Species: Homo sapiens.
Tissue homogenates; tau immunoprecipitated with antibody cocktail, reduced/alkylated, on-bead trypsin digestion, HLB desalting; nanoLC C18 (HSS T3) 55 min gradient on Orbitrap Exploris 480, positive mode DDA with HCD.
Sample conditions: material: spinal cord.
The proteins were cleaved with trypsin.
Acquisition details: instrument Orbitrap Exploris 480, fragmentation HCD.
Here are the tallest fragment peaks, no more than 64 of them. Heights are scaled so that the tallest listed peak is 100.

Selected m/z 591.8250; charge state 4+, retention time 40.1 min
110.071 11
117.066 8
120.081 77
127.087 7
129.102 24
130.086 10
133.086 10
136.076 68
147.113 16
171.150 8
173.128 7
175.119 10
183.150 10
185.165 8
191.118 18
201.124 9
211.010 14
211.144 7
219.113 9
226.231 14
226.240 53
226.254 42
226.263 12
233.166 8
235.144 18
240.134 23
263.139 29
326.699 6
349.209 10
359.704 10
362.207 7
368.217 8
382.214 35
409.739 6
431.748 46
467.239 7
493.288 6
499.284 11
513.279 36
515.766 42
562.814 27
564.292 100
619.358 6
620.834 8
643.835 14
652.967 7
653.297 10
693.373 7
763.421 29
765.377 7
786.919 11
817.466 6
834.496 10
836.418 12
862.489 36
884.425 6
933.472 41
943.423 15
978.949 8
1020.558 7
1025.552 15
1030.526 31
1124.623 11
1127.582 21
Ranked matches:
1. (cam)-GPVRAPQVYVLPPPAEEMTKK | 45%
Precursor neutral mass: 2363.271 Da
What each peak is: 129.102 (y1-H2O), 130.086 (y1-NH3), 136.076 (imm(Y)), 147.113 (y1), 183.150 (internal LP-CO), 211.144 (internal LP), 235.144 (internal VY-CO), 263.139 (internal VY), 362.207 (internal VYV), 382.214 (b7(2+)), 431.748 (b8(2+)), 467.239 (y8(2+)), 513.279 (b9(2+)), 515.766 (y9(2+)), 562.814 (b10(2+)), 564.292 (y10(2+)), 619.358 (b11(2+)), 620.834 (y11(2+)), 763.421 (b7), 765.377 (y6), 834.496 (a8), 836.418 (y7), 862.489 (b8), 933.472 (y8), 1025.552 (b9), 1030.526 (y9), 1124.623 (b10), 1127.582 (y10)